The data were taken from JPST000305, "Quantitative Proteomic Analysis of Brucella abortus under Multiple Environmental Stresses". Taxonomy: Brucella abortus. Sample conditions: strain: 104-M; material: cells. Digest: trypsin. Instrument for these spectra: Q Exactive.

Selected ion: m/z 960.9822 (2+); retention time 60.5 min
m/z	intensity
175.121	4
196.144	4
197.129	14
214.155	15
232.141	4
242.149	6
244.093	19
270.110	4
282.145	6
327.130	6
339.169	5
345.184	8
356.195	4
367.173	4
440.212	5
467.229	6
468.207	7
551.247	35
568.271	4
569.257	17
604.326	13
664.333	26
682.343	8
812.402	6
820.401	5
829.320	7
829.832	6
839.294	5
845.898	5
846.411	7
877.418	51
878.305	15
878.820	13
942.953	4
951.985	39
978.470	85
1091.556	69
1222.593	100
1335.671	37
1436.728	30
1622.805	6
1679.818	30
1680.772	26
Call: QLGGETIMLTGSEMQLGR 0.99
PTMs: none
From protein: Ornithine carbamoyltransferase (argF, Q57F56)
Neutral mass: 1919.950 Da
Order not fixed by the main ion series: Q1-L2, S12-E13, M14-L16
Assignments: y1 (175.121); a2 (214.155); y2 (232.141); b2 (242.149); GGE internal (244.093); b3-17 (282.145); b4-17 (339.169); b4 (356.195); b5-18 (467.229); b5-17 (468.207); b6-18 (568.271); b6-17 (569.257); y5 (604.326); b7-17 (682.343); b8-18 (812.402); y7 (820.401); y8 (877.418); prec-18^2 (951.985); y9 (978.470); y10 (1091.556); y11 (1222.593); y12 (1335.671); y13 (1436.728); y15 (1622.805); y16 (1679.818)